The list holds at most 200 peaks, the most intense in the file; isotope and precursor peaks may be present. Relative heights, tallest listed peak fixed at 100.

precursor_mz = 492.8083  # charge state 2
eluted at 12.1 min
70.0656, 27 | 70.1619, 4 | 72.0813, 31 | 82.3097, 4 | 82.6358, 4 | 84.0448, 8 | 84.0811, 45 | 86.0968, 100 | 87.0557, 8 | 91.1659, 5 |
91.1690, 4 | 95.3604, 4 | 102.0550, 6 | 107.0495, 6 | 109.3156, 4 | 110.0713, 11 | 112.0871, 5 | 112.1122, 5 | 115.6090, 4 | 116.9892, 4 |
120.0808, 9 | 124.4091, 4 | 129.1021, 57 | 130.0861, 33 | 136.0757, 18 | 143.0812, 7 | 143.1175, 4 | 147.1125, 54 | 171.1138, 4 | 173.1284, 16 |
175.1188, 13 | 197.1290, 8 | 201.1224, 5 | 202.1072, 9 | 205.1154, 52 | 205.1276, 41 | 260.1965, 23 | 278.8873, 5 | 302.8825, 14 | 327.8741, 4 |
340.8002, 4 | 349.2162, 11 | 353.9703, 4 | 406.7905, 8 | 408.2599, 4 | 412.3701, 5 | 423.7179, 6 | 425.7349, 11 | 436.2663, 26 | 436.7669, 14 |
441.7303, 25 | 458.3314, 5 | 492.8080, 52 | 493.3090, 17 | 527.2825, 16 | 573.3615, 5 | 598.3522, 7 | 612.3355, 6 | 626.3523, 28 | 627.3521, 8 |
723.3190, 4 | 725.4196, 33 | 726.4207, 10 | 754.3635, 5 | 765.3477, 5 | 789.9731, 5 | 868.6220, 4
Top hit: (+26)-LGSKDVVIK, probability 0.60; or something else, probability 0.40
Explained peaks: 147.11 y1 +K, 260.20 y2 +I, 458.33 y4 +VV, 573.36 y5 +D, 197.13 b2 +(+26)-LG, 527.28 b5 +SKD, 626.35 b6 +V, 725.42 b7 +V, 129.10 y1-H2O, 130.09 y1-NH3, 112.11 a1, 598.35 a6, 492.81 precursor²⁺, 72.08 imm(V), 84.08 imm(K-NH3), 86.10 imm(L/I), 493.31 precursor²⁺ isotope, 627.35 b6 isotope, 726.42 b7 isotope

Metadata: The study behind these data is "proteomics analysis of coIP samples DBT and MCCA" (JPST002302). Source organism: Mus musculus. Experimental condition: treatment: IgG control pull-down. The digesting enzyme was trypsin. MS2 spectra: HCD, acquired on Q Exactive.